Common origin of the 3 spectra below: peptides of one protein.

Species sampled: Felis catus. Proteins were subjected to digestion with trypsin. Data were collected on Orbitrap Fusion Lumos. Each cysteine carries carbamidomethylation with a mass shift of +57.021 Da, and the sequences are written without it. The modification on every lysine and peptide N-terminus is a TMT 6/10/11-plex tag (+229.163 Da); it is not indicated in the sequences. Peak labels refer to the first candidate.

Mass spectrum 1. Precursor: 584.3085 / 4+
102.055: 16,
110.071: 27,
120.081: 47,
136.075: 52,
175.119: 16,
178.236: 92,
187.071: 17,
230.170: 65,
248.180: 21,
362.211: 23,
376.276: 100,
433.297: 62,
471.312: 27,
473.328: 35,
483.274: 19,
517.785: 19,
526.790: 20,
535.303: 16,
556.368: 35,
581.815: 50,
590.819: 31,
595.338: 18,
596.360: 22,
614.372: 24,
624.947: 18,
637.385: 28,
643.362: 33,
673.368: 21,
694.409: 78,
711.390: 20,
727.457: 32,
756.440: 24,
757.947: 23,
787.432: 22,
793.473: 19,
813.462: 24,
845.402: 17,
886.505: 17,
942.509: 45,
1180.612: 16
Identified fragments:
376.28  y1 +K
433.30  y2 +G
596.36  y3 +Y
711.39  y4 +D
362.21  b4²⁺
483.27  b6²⁺ +LE
526.79  b7²⁺ +S
590.82  b8²⁺ +Q
517.79  b7-H2O²⁺
581.82  b8-H2O²⁺
102.06  E immonium
110.07  H immonium
136.08  Y immonium
230.17  tag ion
Match: WLHGLESQIQSDDYGK (0.99)

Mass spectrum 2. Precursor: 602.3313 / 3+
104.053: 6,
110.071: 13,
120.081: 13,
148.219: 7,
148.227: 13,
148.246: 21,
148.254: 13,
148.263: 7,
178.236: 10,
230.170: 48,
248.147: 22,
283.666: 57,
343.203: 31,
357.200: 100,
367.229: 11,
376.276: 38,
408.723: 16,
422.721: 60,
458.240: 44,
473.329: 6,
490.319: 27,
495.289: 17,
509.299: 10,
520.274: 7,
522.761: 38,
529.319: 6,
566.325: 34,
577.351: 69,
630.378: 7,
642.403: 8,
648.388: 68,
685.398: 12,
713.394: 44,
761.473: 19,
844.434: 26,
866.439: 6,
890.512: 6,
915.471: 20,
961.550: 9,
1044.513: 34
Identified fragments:
376.28  y1 +K
490.32  y2 +N
577.35  y3 +S
648.39  y4 +A
761.47  y5 +L
890.51  y6 +E
961.55  y7 +A
367.23  b1 +H
495.29  b2 +Q
248.15  b2²⁺
566.33  b3 +A
283.67  b3²⁺
713.39  b4 +F
357.20  b4²⁺
844.43  b5 +M
422.72  b5²⁺
915.47  b6 +A
458.24  b6²⁺
1044.51  b7 +E
522.76  b7²⁺
630.38  y4-H2O
685.40  a4
104.05  M immonium
110.07  H immonium
120.08  F immonium
230.17  tag ion
Match: HQAFMAELASNK (0.99)

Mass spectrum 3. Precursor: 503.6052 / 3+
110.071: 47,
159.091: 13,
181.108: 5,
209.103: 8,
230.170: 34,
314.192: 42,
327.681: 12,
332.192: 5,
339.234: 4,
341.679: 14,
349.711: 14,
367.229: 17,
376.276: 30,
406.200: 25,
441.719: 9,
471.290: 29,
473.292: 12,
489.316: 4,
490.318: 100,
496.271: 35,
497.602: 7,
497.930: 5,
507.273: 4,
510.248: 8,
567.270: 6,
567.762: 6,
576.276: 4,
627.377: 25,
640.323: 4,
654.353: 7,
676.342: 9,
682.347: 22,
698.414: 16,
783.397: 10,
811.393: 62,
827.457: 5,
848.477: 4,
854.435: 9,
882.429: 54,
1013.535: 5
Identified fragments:
376.28  y1 +K
490.32  y2 +N
627.38  y3 +H
314.19  y3²⁺
698.41  y4 +A
349.71  y4²⁺
827.46  y5 +E
1013.54  y6 +W
507.27  y6²⁺
367.23  b1 +H
496.27  b2 +E
682.35  b3 +W
341.68  b3²⁺
811.39  b4 +E
406.20  b4²⁺
882.43  b5 +A
441.72  b5²⁺
510.25  b6²⁺ +H
567.27  b7²⁺ +N
473.29  y2-NH3
339.23  a1
654.35  a3
783.40  a4
854.44  a5
497.60  p-H2O³⁺
497.93  p-NH3³⁺
181.11  internal AH-CO
209.10  internal AH
110.07  H immonium
159.09  W immonium
230.17  tag ion
Match: HEWEAHNK (0.99)

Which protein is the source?
Spectrin beta chain (SPTBN1, A0ABI7VQT8).